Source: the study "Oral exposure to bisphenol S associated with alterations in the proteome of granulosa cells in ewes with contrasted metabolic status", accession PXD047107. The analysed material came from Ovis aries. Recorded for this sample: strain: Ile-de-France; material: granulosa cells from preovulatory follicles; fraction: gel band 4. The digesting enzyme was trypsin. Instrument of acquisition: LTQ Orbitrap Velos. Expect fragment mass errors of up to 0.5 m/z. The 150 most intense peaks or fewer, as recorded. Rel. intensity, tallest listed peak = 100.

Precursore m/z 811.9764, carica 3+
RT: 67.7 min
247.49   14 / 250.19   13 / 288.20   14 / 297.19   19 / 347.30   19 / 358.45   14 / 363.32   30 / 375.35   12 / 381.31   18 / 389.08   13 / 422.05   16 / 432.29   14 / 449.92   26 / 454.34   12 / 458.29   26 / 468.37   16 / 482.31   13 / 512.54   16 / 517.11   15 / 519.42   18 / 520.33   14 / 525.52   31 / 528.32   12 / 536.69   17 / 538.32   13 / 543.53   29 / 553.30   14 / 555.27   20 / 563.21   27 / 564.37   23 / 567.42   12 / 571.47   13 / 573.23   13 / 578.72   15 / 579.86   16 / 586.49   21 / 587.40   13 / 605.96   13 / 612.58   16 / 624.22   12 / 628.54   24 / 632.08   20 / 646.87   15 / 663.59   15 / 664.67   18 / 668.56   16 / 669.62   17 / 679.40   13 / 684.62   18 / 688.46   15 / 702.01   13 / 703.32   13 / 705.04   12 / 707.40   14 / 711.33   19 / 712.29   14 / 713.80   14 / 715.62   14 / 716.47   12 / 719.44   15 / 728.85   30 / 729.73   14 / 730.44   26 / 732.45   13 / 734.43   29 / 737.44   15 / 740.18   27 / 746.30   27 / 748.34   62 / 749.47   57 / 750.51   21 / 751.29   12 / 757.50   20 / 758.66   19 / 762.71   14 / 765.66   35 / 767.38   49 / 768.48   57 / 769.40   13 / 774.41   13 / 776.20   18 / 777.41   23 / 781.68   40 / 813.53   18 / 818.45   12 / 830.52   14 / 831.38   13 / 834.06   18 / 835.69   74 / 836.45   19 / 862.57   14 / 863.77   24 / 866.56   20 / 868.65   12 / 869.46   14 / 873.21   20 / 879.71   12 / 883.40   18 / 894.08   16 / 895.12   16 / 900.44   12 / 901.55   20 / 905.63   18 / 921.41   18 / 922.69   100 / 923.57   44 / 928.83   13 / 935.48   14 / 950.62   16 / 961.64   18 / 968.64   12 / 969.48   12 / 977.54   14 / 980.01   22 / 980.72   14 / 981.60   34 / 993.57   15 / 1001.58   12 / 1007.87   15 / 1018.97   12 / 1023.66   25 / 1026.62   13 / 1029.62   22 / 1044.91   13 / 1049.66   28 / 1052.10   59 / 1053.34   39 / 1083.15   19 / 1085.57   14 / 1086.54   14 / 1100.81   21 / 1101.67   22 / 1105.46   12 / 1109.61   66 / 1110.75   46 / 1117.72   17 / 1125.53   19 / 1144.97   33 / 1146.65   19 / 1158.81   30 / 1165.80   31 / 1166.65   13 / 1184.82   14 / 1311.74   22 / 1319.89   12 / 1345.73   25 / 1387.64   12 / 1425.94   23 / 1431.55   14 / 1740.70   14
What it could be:
- SEDGSDC[Propionamide]GDADFDWDHTFSTR [0.90]
PTMs: propionamide on C7
Calculated mass: 2432.9088 Da
Precursor mass error: -0.6 ppm
Backbone bonds with an ion: 10 of 20
Observed mass: 2432.907 Da
Assignments: 363.32 [y3]; 458.29 [b5-H2O]; 525.52 [y8++]; 748.34 [y6]; 835.69 [y14++]; 922.69 [y15++]; 980.01 [y16++]; 1023.66 [y17++]; 1049.66 [y8]; 1052.10 [y18++]; 1109.61 [y19++]; 1146.65 [y9-H2O]; 1311.74 [y10]